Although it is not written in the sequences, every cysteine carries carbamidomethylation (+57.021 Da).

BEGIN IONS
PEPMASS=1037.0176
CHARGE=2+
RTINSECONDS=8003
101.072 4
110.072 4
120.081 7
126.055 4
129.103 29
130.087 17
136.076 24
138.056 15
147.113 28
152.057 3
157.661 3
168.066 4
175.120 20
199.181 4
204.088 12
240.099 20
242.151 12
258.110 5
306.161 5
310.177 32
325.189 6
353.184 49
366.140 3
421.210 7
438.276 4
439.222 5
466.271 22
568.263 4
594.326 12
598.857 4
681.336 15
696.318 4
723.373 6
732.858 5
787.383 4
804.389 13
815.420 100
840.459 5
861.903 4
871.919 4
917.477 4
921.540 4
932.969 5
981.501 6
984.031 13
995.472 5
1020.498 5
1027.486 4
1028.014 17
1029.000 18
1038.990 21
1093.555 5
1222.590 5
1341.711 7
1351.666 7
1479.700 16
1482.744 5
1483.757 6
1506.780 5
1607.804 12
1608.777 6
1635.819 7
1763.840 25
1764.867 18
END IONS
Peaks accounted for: y1 +K = 147.113; y2 +Y = 310.177; y3 +E = 439.222; y4 +E = 568.263; y5 +Q = 696.318; y9 = 1222.590; y11 +EQ = 1479.700; y12++ +Q = 804.389; y14++ +LL = 917.477; y15++ +Q = 981.501; b2 +(pyro)-QQ = 240.099; b3 +L = 353.184; b4 +L = 466.271; b5 +Q = 594.326; b6 +E = 723.373; b14 = 1763.840; y1-H2O = 129.103; y1-NH3 = 130.087; y3-H2O = 421.210; a3 = 325.189; a4 = 438.276; parent-H2O++ = 1028.014; internal QL = 242.151; internal QE = 258.110; imm Q = 101.072; imm Y = 136.076
Rank 1: (pyro)-QQLLQEQQLREQEEYK, probability 99%
Monoisotopic mass: 2072.0174 Da; Precursor error: +1.5 ppm; Bond coverage: 12 of 15; Source protein: Mitogen-activated protein kinase kinase kinase kinase 4 (MAP4K4, O95819); Location: 373-388

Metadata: Origin (species): Homo sapiens. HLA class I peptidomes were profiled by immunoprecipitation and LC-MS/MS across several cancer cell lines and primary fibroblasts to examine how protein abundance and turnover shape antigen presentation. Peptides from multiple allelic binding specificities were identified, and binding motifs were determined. The sample: material: cells; extract: HLA class I bound peptides (immunoprecipitation); fraction: SCX fraction 2. The spectra were recorded with HCD fragmentation.